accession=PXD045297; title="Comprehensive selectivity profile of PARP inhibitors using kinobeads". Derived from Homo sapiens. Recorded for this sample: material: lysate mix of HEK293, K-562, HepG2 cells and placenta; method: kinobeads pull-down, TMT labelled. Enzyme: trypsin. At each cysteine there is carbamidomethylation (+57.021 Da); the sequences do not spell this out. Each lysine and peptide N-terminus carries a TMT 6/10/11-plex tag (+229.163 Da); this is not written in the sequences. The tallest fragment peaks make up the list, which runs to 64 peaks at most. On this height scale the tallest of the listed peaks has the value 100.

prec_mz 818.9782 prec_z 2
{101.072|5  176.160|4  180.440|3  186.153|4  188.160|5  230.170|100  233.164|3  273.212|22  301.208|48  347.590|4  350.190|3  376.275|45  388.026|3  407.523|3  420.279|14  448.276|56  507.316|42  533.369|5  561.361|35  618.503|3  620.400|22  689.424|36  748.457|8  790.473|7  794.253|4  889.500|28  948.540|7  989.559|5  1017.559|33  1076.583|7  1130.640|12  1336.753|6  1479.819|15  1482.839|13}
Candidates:
1. AFLQEAQIMK	firm
Mods: only the fixed ones
Chemical formula: C69[13C]8H127N15[15N]2O19S
Calculated monoisotopic mass: 1635.9424 Da
Share of listed intensity explained: 87%
Cleavages seen: 8 of 9
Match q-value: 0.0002
From protein: Tyrosine-protein kinase Yes (YES1, P07947)
Location: 316-325
Marked peaks:
101.072,immonium Q
230.170,whole tag
273.212,a(1)
301.208,b(1)
376.275,y(1)
420.279,a(2)
448.276,b(2)
507.316,y(2)
533.369,a(3)
561.361,b(3)
620.400,y(3)
689.424,b(4)
748.457,y(4)
889.500,b(6)
948.540,y(6)
989.559,a(7)
1017.559,b(7)
1130.640,b(8)
1336.753,y(9)